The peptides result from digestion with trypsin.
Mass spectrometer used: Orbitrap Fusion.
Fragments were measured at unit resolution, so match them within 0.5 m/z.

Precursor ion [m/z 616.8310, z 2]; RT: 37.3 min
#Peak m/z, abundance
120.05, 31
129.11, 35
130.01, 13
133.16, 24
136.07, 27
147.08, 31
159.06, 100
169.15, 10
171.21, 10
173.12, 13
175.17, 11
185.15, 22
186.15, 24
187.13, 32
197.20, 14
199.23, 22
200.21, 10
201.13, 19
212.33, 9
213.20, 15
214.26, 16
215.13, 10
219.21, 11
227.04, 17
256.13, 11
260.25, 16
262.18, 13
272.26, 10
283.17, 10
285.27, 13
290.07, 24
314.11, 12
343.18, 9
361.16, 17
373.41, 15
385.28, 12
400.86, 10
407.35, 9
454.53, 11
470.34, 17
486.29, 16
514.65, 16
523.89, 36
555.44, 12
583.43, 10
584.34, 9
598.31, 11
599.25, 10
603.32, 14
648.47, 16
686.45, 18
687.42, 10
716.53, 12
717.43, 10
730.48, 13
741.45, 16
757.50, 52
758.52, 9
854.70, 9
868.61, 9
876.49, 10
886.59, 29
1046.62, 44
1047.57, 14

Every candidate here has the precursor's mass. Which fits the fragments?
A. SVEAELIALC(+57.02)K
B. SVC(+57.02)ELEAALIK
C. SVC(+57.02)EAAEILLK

Answer: C
Matched b and y ions per candidate: 5 for A, 8 for B and 10 for C.

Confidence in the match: almost certain
Identified fragments: y1 at 147.08, y2 at 260.25, y3 at 373.41, y4 at 486.29, y6 at 686.45, y7 at 757.50, y8 at 886.59, y9 at 1046.62, y9²⁺ at 523.89, b2 at 187.13, y1-H2O at 129.11, b2-H2O at 169.15, a2 at 159.06, y6 13C at 687.42, y7 13C at 758.52, y9 13C at 1047.57